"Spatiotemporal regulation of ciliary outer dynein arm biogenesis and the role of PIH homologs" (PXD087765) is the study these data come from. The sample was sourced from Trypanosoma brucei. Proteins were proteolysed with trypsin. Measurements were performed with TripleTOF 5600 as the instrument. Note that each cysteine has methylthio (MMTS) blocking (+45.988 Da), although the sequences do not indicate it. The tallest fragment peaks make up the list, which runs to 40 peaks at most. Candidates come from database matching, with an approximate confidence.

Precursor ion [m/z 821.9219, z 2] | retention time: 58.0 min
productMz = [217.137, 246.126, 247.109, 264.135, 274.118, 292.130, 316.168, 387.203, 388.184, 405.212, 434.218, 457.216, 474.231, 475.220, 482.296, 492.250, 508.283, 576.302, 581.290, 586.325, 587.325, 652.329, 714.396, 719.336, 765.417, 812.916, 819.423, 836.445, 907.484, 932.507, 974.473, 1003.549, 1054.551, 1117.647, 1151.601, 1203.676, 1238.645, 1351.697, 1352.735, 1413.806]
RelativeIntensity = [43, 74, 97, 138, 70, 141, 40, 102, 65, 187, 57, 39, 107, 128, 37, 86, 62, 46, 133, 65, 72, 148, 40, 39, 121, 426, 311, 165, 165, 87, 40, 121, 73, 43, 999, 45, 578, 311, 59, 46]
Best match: QYLSPFAAIAFMQR, 0.99
Molecular formula: C77H115N19O19S
Calculated mass: 1641.8337 Da
Bond coverage: 10 of 13
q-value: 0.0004
Protein's organism: Trypanosoma brucei
Annotated peaks: y10 1151.601, y11 1238.645, parent-H2O^2+ 812.916, y7-NH3 819.423, y12 1351.697, b3 405.212, y7 836.445, y8 907.484, y5 652.329, b2 292.130, a2 264.135, y4 581.290, b4-NH3 475.220, y6 765.417, b4-H2O 474.231, b3-H2O 387.203, b4 492.250, y9 1054.551, b2-H2O 274.118, b3-NH3 388.184, y3 434.218, y10^2+ 576.302, b9-NH3 974.473, internal PFA 316.168, b6-NH3 719.336